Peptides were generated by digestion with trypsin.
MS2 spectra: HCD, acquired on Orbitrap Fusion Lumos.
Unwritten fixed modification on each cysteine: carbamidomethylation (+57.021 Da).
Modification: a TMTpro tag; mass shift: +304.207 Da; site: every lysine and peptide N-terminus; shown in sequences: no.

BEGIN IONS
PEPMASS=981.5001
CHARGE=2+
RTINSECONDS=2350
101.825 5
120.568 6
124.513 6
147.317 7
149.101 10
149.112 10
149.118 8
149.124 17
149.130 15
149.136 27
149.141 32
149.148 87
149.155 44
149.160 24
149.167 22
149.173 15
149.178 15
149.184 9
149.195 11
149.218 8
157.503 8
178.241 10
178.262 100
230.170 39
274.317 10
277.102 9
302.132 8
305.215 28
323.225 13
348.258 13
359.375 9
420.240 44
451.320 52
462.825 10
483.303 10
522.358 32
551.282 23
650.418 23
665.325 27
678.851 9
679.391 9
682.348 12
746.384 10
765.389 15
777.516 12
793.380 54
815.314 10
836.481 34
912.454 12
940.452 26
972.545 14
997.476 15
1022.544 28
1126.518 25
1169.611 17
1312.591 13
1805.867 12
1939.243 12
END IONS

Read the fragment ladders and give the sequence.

Since the precursor at m/z 981.5001 has charge 2+, its neutral mass is 1960.986 Da.

y series, read from the C-terminus, starting from water plus a proton (19.018):
y1 451.320: +432.302 = K(+304.21)
y2 522.358: +71.038 = A
y3 650.418: +128.060 = Q
y? 836.481: +186.063 = possibly W, or A + D, or E + G
y? 1022.544: +186.063 = possibly W, or A + D, or E + G
y? 1169.611: +147.067 = F
Final y -> MH+: 792.38 = an unassigned stretch

b series | from N-terminus | start H+ (1.007):
b1 420.240: +419.233 = D with the terminal +304.21
b2 551.282: +131.042 = M
b3 665.325: +114.043 = N
b4 793.380: +128.055 = Q
b5 940.452: +147.072 = F
b6 997.476: +57.024 = G
b7 1126.518: +129.042 = E
b? 1312.591: +186.073 = possibly W, or A + D, or E + G
From the end of the b ladder to the whole peptide (MH+, less water): 631.39 = an unassigned stretch

Result: DMNQFGE[gap 186.073]QAK, incomplete where a mass is shown.

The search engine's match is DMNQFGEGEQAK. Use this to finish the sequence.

Gap 186.073 -> GE (186.064)
The peptide's calculated mass is 1960.981 Da.

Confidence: high
Assigned peaks:
b4 793.380
y1 451.320
b1 420.240
y5 836.481
y2 522.358
y7 1022.544
whole tag 305.215
b3 665.325
b5 940.452
b7 1126.518
y3 650.418
b2 551.282
y8 1169.611
a4 765.389
b6 997.476
b9 1312.591
a5 912.454